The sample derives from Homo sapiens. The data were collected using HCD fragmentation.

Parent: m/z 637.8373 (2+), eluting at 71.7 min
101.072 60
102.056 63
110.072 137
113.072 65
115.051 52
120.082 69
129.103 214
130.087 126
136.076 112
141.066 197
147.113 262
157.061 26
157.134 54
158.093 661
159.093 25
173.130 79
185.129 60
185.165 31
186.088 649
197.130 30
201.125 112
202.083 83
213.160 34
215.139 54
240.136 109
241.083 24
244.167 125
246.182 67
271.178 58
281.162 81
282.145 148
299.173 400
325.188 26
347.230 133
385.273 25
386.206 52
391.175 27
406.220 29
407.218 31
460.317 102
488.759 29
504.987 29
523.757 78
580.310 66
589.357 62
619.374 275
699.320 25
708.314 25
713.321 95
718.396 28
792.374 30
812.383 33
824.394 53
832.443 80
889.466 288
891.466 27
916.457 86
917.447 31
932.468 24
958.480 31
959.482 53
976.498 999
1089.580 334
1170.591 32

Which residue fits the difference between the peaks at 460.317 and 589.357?
Observed difference: 129.040. Matching residue: glutamate (E). Residue mass: 129.043.

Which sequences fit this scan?
1. NALSGNEELTVK (confidence 0.99)

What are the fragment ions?
147.113 [y1]; 246.182 [y2]; 347.230 [y3]; 460.317 [y4]; 589.357 [y5]; 718.396 [y6]; 832.443 [y7]; 889.466 [y8]; 976.498 [y9]; 1089.580 [y10]; 186.088 [b2]; 299.173 [b3]; 386.206 [b4]; 129.103 [y1-H2O]; 130.087 [y1-NH3]; 958.480 [y9-H2O]; 281.162 [b3-H2O]; 282.145 [b3-NH3]; 158.093 [a2]; 271.178 [a3]; 157.134 [internal-AL-CO]; 173.130 [internal-LS-CO]; 185.129 [internal-AL]; 197.130 [internal-LT-H2O]; 201.125 [internal-LS]; 215.139 [internal-LT]; 102.056 [immonium E]